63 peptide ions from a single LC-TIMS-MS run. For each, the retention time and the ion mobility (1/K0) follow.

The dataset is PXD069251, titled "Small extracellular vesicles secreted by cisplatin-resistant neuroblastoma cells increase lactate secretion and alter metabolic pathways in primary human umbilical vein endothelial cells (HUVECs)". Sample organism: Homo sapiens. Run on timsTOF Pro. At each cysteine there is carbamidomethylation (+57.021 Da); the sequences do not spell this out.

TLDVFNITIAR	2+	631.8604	45.6	0.920
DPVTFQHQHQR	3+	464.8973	9.5	0.739
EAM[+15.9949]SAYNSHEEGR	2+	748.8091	9.0	0.978
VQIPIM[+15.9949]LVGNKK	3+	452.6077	29.3	0.749
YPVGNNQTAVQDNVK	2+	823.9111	17.6	1.036
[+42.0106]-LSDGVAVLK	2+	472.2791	30.9	0.810
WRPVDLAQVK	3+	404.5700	27.3	0.736
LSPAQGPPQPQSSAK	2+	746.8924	13.7	0.976
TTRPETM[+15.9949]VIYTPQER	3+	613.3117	18.3	0.835
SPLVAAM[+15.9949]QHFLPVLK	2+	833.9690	38.4	1.107
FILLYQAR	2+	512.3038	35.9	0.870
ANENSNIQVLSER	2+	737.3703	21.2	0.975
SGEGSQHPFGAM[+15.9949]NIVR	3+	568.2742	18.3	0.773
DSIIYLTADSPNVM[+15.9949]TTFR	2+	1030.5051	43.1	1.189
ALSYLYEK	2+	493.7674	23.4	0.835
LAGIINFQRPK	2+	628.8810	27.0	0.974
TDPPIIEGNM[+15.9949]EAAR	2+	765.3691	20.5	0.983
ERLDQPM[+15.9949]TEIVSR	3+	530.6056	17.8	0.758
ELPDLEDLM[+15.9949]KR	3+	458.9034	30.6	0.764
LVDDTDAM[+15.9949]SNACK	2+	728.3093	11.5	0.964
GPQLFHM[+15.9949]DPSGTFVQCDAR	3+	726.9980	28.8	0.873
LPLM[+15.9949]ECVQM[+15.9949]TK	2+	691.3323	20.9	0.986
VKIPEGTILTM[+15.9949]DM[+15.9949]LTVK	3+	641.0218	34.9	0.850
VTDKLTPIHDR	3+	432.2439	11.2	0.754
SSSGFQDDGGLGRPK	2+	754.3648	14.2	0.990
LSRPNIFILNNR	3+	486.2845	32.2	0.763
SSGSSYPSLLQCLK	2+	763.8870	37.0	1.025
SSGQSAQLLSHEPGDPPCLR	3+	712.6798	25.4	0.870
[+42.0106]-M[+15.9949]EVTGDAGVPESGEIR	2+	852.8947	29.4	1.050
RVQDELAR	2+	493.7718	10.1	0.835
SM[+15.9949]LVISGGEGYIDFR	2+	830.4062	39.8	1.054
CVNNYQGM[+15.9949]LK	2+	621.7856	13.5	0.905
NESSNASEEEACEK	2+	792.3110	9.3	0.985
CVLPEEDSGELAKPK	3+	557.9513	21.4	0.865
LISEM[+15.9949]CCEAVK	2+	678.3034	15.8	0.951
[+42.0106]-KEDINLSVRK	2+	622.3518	38.6	0.925
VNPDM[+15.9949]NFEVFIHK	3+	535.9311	32.4	0.791
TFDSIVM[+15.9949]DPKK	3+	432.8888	18.8	0.736
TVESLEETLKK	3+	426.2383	20.8	0.748
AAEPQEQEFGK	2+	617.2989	13.3	0.895
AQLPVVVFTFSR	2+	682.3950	47.8	0.950
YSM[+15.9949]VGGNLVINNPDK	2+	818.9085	25.9	1.048
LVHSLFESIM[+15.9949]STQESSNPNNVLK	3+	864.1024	37.0	0.959
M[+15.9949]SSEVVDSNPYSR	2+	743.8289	16.5	0.996
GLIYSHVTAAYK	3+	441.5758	21.8	0.769
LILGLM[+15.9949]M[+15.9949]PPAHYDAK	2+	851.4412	30.3	1.078
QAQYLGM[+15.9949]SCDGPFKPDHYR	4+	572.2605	22.0	0.814
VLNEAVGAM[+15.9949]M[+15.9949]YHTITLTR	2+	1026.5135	28.5	1.271
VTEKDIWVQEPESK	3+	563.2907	22.6	0.783
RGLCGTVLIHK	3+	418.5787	15.0	0.743
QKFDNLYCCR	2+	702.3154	17.3	0.949
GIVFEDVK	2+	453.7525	26.4	0.794
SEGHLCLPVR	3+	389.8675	19.9	0.721
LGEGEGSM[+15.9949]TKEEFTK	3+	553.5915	13.2	0.816
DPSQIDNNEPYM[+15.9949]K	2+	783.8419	16.2	1.004
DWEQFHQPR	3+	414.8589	19.7	0.707
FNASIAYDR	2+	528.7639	21.9	0.854
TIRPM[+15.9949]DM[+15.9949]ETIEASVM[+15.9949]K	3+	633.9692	19.3	0.831
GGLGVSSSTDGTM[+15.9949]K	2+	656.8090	12.5	0.948
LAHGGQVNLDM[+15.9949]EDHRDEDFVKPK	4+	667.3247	17.0	0.905
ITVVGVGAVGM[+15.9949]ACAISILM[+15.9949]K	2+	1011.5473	46.4	1.189
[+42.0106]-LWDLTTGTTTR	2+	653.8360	41.9	0.930
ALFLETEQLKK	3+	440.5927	26.6	0.741